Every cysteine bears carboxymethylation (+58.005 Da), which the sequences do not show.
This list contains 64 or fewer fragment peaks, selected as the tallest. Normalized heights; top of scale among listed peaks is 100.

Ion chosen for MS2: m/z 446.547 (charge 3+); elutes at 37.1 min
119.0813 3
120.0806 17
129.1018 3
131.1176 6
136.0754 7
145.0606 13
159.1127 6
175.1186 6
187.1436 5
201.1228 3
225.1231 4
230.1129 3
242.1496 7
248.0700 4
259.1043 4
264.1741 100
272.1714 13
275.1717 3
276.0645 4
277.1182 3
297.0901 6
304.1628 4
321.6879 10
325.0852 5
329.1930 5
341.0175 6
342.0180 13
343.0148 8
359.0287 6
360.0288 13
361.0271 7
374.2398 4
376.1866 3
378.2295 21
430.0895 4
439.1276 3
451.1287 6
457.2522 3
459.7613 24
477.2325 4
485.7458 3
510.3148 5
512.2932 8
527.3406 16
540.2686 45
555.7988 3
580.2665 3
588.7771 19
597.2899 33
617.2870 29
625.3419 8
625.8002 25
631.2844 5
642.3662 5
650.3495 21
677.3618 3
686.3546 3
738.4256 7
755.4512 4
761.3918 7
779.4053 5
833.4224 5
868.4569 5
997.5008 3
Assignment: SGNCYLDVRPR
Match confidence: very strong, 99%
Chemical formula: C55H88N18O19S
Calculated monoisotopic mass: 1336.6194 Da
Bonds covered: 9 of 10
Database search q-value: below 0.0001
Matched peaks:
immonium Y: 136.0754
b2: 145.0606
y1: 175.1186
internal NC-CO: 248.0700
b3: 259.1043
y4²⁺: 264.1741
y2: 272.1714
internal NC: 276.0645
internal CY-CO: 297.0901
y5²⁺: 321.6879
internal CY: 325.0852
y6²⁺: 378.2295
internal NCY: 439.1276
y7²⁺: 459.7613
y4-NH3: 510.3148
y4: 527.3406
y8²⁺: 540.2686
y9-NH3²⁺: 588.7771
y9²⁺: 597.2899
y10-NH3²⁺: 617.2870
y5-NH3: 625.3419
y10²⁺: 625.8002
y5: 642.3662
y6-NH3: 738.4256
y6: 755.4512

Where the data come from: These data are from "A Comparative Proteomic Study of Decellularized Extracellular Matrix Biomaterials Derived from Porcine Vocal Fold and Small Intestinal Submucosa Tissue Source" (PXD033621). Source species: Sus scrofa. The sample: material: vocal fold; treatment: decellularized. The proteins were cleaved with trypsin. Measurements were performed with Orbitrap Fusion as the instrument.